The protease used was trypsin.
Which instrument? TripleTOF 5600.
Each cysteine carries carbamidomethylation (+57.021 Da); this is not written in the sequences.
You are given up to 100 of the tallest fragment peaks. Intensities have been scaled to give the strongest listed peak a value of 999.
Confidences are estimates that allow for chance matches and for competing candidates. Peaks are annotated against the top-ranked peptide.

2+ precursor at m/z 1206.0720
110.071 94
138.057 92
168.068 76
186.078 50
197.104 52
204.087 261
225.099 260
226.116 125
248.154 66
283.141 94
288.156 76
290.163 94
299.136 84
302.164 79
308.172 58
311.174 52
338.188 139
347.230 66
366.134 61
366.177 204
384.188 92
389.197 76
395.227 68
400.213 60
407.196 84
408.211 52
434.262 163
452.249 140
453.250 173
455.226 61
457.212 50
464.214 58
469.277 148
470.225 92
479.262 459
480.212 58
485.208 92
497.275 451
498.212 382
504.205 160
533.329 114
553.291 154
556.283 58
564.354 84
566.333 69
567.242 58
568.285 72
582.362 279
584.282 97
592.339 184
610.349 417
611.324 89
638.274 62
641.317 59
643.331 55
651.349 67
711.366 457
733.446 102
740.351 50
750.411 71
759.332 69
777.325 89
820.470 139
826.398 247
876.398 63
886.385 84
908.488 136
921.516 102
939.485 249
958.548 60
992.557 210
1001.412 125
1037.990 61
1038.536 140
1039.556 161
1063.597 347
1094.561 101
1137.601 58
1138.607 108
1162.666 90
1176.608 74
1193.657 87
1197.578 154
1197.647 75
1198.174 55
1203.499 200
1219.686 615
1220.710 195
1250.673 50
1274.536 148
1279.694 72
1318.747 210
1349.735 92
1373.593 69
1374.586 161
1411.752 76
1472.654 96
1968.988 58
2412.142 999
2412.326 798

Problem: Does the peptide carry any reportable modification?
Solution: None to report.

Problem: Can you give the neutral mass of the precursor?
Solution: 2410.129 Da, the result of (m/z minus 1.00728) times 2.

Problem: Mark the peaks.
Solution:
110.071	imm. H
197.104	a2
225.099	b2
338.188	b3
395.227	y3
452.249	y4
480.212	b4-18
498.212	b4
504.205	int. PYQD
553.291	y5
711.366	y7
826.398	y8
886.385	b7
939.485	y9
1001.412	b8
1038.536	y10
1137.601	y11
1197.578	p-17^2
1203.499	b10
1274.536	b11
1279.694	y13
1373.593	b12
1472.654	b13

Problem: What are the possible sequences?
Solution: HSLCPYQDMAAVVIDTGTGFTK
Match probability: 99%

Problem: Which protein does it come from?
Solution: Actin-like protein 7B (A0A4X1SP70), residues 53 to 74 (other genes whose proteins hold it: 1).

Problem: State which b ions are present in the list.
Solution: b2, b3, b4, b7, b8, b10, b11, b12 and b13.